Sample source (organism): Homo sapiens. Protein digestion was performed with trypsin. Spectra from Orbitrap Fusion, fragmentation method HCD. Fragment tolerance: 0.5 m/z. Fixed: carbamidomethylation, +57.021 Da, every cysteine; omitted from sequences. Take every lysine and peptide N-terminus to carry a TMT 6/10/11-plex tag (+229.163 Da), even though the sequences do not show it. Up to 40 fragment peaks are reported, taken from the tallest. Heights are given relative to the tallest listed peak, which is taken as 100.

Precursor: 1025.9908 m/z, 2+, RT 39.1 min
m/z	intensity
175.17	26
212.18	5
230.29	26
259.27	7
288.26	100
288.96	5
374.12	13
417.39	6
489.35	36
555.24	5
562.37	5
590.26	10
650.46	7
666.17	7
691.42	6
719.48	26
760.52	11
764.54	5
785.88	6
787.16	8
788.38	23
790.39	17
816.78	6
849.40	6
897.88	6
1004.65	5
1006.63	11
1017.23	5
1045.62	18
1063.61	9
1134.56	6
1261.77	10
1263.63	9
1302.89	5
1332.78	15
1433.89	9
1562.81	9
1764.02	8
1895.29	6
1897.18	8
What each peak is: y1 +R = 175.17, y2 +L = 288.26, y8 = 788.38, y11 +GAE = 1045.62, y13 +SE = 1261.77, y14 +A = 1332.78, y16 +TE = 1562.81, b2 +GS = 374.12, b3 +D = 489.35, b4 +T = 590.26, b5 +E = 719.48, b6 +A = 790.39, b8 +SE = 1006.63, b9 +G = 1063.61, b10 +A = 1134.56, b11 +E = 1263.63, b13 +GL = 1433.89, b17 = 1764.02, b12-18 = 1302.89, a1 = 259.27, a4 = 562.37, a5 = 691.42, a7 = 849.40, p-18^2+ = 1017.23
Candidate sequences:
1) GSDTEASEGAEGLGGTDLR	very high, 99%
Chemical formula: C79[13C]4H136N23[15N]O36
Calculated mass: 2049.9654 Da
Precursor mass error: +0.8 ppm
Matched intensity: 76%
Cleavages seen: 12 of 18
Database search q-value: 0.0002
From protein: von Willebrand factor A domain-containing protein 5B2 (VWA5B2, Q8N398)
Position in protein: 1145-1163
Species: Homo sapiens
Precursor neutral mass: 2049.967 Da
Stretches of unproven order: G1-S2, S7-E8, G12-L13, G14-D17